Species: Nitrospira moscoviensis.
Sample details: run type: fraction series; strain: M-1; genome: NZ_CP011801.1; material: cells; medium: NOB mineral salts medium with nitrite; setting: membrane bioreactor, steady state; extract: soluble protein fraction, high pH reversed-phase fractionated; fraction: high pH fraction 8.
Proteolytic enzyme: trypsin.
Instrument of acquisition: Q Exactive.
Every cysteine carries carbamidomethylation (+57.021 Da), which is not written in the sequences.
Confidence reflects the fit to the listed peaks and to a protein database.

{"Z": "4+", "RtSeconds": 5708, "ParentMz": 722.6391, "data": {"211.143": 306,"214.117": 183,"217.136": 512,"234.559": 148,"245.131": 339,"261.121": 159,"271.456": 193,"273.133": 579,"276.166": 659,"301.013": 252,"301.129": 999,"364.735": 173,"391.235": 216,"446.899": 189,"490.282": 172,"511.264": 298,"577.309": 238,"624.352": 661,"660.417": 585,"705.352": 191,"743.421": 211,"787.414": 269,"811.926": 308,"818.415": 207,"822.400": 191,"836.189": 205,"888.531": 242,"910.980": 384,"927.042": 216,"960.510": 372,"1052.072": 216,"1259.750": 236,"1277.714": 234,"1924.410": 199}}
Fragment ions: y3 +PFK at 391.24, y5 +LR at 660.42, y7 +LD at 888.53, y10 +EFI at 1277.71, y12++ +AH at 743.42, b2 +HY at 301.13, b4 +PI at 511.26, b5 +L at 624.35, b6 +Y at 787.41, a2 at 273.13, internal PI at 211.14, internal PF at 245.13, internal YP at 261.12
Top hit: HYPILYTGTSGLVAHEFILDLRPFK
Confidence: 90%
Also possible: n/a
Monoisotopic mass: 2886.5432 Da
Precursor mass error: -5.5 ppm
Share of listed intensity explained: 48%
Backbone bonds with an ion: 9 of 24
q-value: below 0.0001